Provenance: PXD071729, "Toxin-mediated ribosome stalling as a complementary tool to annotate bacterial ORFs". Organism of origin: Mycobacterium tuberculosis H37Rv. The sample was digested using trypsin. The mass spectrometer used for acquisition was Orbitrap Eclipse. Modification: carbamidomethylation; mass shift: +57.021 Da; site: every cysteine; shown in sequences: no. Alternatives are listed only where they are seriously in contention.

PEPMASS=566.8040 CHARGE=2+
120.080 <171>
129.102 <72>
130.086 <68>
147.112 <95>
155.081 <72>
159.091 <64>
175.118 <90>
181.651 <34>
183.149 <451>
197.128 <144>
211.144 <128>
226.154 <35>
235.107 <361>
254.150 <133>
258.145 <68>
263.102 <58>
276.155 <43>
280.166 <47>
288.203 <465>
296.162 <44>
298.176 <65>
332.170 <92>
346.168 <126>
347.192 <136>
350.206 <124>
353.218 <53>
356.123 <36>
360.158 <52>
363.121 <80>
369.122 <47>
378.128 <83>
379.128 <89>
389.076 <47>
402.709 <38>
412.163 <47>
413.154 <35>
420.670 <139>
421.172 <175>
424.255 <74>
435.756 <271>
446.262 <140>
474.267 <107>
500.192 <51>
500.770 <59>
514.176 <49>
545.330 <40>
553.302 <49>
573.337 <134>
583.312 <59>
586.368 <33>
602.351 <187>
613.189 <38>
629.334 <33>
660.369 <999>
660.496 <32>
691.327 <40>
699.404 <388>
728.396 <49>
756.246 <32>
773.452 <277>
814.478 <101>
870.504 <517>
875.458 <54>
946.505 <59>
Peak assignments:
175.118 y1+
288.203 y2+
474.267 y4+
573.337 y5+
660.369 y6+
773.452 y7+
870.504 y8+
435.756 y8++
263.102 b2+
360.158 b3+
235.107 a2+
183.149 int(PI-CO)
211.144 int(PI)
258.145 int(SVA)
280.166 int(PIS-H2O)
298.176 int(PIS)
583.312 int(PISVAD)
120.080 F immonium
Likeliest peptide: DFPISVADLR, secure
Precursor error: +0.9 ppm
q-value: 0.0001
From protein: Phenyloxazoline synthase MbtB (mbtB, P9WQ63)
Protein's organism: Mycobacterium tuberculosis
Precursor neutral mass: 1131.593 Da